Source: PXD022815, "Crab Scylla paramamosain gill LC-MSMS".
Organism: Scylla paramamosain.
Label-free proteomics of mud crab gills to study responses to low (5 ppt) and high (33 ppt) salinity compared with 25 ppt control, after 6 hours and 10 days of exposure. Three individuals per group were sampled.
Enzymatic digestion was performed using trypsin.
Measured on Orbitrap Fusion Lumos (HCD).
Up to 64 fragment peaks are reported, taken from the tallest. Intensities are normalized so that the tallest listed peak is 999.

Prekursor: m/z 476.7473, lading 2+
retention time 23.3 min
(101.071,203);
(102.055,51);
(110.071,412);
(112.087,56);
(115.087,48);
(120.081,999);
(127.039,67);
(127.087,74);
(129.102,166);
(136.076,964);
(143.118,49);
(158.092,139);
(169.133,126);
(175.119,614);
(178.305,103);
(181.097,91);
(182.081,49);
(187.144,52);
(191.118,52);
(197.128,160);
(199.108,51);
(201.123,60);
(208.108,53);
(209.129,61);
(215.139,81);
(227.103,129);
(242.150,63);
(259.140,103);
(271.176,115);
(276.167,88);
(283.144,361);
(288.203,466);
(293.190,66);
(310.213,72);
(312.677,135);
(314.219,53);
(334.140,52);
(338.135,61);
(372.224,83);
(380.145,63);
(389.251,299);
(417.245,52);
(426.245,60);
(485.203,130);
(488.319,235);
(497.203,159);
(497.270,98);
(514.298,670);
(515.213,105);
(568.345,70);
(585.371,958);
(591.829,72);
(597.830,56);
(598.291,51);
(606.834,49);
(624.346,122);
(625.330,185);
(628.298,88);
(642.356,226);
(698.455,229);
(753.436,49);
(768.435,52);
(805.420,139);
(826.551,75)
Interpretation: FYQPEIR [99%]
Modified residues: none
Theoretical neutral mass: 951.4814 Da
Precursor mass error: -1.4 ppm
Bond coverage: 6 of 6
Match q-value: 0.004
Precursor neutral mass: 951.480 Da
Specificity: one end was not made by the enzyme
Assignments: 120.081 is imm. F, 136.076 is imm. Y, 514.298 is y4, 175.119 is y1, 288.203 is y2, 283.144 is a2, 642.356 is y5, 101.071 is imm. Q, 625.330 is y5-NH3, 158.092 is y1-NH3, 805.420 is y6, 312.677 is y5-H2O(2+), 227.103 is internal PE, 624.346 is y5-H2O, 271.176 is y2-NH3, 497.270 is y4-NH3, 112.087 is imm. R-NH3, 417.245 is y3, 102.055 is imm. E, 199.108 is internal PE-CO